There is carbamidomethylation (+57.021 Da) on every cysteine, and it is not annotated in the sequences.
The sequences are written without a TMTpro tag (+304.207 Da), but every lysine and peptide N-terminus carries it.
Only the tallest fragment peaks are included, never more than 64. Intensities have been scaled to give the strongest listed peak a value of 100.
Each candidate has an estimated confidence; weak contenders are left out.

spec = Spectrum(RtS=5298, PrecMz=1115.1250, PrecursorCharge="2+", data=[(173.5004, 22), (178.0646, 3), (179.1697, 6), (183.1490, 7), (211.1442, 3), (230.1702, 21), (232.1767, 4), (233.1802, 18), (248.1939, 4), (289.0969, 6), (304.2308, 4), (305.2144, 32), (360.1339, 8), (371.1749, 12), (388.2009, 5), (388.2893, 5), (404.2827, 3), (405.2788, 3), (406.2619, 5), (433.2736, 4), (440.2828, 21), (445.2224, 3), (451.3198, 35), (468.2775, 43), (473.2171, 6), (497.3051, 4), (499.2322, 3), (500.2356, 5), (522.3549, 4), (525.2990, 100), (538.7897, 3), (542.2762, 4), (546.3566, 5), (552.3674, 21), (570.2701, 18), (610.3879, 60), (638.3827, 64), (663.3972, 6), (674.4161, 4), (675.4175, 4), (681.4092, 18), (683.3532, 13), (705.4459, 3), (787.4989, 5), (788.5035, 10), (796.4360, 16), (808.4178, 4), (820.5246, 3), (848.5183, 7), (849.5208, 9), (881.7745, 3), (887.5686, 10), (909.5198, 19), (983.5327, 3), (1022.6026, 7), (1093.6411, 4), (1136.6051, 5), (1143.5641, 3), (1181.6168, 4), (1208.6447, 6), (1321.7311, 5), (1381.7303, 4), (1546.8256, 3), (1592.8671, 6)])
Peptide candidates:
- YGIPLCQAILDETK 0.99
Modified residues: only the fixed ones
Chemical formula: C88[13C]14H167N19[15N]4O29S
Calculated mass: 2228.2372 Da
Intensity explained: 72%
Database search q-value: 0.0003
Source protein: Annexin A1 (Anxa1, P07150)
Protein's organism: Rattus norvegicus
Measured neutral mass: 2228.235 Da
Matched peaks:
int IP-CO	183.15
int IP	211.14
int CQ	289.10
whole tag	305.21
int CQA	360.13
int PLC	371.17
a1	440.28
y1	451.32
b1	468.28
int LCQA	473.22
a2	497.31
int PLCQ	499.23
b2	525.30
y2	552.37
int PLCQA	570.27
a3	610.39
b3	638.38
y3-H2O	663.40
y3	681.41
int PLCQAI	683.35
y4	796.44
a5	820.52
b5	848.52
y5	909.52
y6	1022.60
y7	1093.64
b7	1136.61
y9	1381.73

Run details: Sample origin: Rattus norvegicus. Conditions of this sample: material: whole brain. Protease for the digest: trypsin. MS instrument: Orbitrap Fusion | fragmentation: HCD.